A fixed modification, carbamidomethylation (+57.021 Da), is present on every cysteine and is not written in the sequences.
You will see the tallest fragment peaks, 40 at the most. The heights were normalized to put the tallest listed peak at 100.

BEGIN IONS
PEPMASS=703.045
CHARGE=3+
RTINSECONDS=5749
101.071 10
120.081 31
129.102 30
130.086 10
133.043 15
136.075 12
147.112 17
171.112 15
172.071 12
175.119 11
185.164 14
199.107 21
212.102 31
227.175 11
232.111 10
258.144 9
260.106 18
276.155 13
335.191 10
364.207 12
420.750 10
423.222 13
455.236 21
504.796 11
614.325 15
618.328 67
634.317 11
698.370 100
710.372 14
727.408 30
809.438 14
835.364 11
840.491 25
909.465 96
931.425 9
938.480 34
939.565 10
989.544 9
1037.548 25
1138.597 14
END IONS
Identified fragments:
y1: 147.11
y2: 276.16
y6: 698.37
y8: 909.47
y8++: 455.24
y11++: 634.32
b6: 614.33
b7: 727.41
b7++: 364.21
b8: 840.49
b8++: 420.75
b9: 939.57
y1-H2O: 129.10
y1-NH3: 130.09
y2-H2O: 258.14
internal PN: 212.10
internal LI: 227.18
internal VC-CO: 232.11
internal VC: 260.11
internal PPID: 423.22
Imm-C(cam): 133.04
Assignment: TGKNNVLIVCVPNPPIDEK (confidence 0.90)
Modifications: only the fixed ones
Monoisotopic mass: 2106.1143 Da
Intensity explained: 59%
Bond coverage: 8 of 18

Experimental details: The origin of the sample is Homo sapiens. Conditions of this sample: method: strong cation exchange fractionation; extract: strong cation exchange peptide fraction; fraction: SCX fraction 5. The sample was digested using trypsin. Fragmented using HCD.